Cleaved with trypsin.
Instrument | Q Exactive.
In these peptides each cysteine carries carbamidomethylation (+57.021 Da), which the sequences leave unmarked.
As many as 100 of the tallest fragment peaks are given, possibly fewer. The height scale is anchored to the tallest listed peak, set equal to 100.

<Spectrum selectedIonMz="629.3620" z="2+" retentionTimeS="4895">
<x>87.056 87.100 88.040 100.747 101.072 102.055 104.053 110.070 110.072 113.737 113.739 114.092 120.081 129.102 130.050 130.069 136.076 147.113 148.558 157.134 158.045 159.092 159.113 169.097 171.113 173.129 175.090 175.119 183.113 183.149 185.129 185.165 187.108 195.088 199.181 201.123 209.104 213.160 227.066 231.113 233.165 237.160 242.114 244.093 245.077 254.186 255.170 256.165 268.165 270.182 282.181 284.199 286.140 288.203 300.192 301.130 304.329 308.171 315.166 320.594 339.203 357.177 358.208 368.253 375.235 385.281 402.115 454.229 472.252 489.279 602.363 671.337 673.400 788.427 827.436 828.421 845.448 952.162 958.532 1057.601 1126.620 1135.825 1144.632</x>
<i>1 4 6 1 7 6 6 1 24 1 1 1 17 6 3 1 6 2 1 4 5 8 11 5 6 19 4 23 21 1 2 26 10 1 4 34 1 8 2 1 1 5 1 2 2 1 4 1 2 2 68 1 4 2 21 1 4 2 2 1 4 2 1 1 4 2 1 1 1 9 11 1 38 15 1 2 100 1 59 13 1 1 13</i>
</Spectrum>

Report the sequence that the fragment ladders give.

The precursor at m/z 629.3620, charge 2+, has a neutral mass of 1256.709 Da.

From the C-terminus, the y series, with water plus one proton (19.018) as its origin:
y1 175.119: +156.101 = R
y2 288.203: +113.084 = L/I
y3 375.235: +87.032 = S
y4 489.279: +114.044 = N
y5 602.363: +113.084 = L/I
y6 673.400: +71.037 = A
y7 788.427: +115.027 = D
y8 845.448: +57.021 = G
y9 958.532: +113.084 = L/I
y10 1057.601: +99.069 = V
y11 1144.632: +87.031 = S
From: last y ion; to: whole peptide (MH+); difference: 113.08 = L/I

b series | from N-terminus | start H+ (1.007):
b2 201.123: +200.116 = tentatively L/I + S, or T + V, order unknown
b3 300.192: +99.069 = V

The peptide in the match is ISVLGDALNSIR, at 1256.709 Da by calculation. The ladders do not distinguish L from I.

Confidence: 99%
Identified fragments: y1 (175.119) | y2 (288.203) | y3 (375.235) | y4 (489.279) | y5 (602.363) | y6 (673.400) | y7 (788.427) | y8 (845.448) | y9 (958.532) | y10 (1057.601) | y11 (1144.632) | b2 (201.123) | b3 (300.192) | y3-NH3 (358.208) | y4-NH3 (472.252) | y8-H2O (827.436) | y8-NH3 (828.421) | y11-H2O (1126.620) | b2-H2O (183.113) | b3-H2O (282.181) | a2 (173.129) | internal AL-CO (157.134) | internal SV-CO (159.113) | internal SV-H2O (169.097) | internal LG (171.113) | internal AL (185.129) | internal VL-CO (185.165) | internal SV (187.108) | internal VL (213.160) | internal GDA (244.093) | internal VLG (270.182) | internal LGD (286.140) | internal LNS (315.166) | internal LGDA (357.177) | Imm-N (87.056) | Imm-D (88.040)